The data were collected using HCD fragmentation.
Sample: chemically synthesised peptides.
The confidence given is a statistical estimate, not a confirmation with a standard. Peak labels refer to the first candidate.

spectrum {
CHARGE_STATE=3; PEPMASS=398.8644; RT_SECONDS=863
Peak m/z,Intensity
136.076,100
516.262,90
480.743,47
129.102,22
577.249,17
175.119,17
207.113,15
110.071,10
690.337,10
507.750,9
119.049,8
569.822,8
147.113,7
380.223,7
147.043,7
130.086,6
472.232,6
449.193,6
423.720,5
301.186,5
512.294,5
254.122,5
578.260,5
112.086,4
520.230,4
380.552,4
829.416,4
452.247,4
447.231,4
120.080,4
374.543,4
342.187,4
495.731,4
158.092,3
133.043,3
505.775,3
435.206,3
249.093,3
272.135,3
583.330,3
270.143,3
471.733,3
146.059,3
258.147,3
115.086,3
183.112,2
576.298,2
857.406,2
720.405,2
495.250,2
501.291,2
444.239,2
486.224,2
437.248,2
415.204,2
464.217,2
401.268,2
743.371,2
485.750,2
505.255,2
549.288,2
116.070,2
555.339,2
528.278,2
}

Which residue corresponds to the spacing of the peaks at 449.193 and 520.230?
A residue mass of 71.037, that of alanine (A), matches the observed gap of 71.037.

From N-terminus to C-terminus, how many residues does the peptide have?
Its length is 10 residues.

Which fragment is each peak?
ion	m/z
y1	175.119
y3	449.193
y4	520.230
y5	577.249
y6	690.337
y7++	423.720
y8++	480.743
y9++	516.262
b4	505.255
y1-NH3	158.092
y2-NH3	272.135
y7-NH3	829.416
y7-NH3++	415.204
y8-NH3++	472.232
y9-NH3++	507.750
a2	207.113
internal ANR	342.187
immonium R-NH3	112.086
immonium C(cam)	133.043
immonium Y	136.076

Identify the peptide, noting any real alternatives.
YANRLGAC[+57.0215]NR
How sure: near certain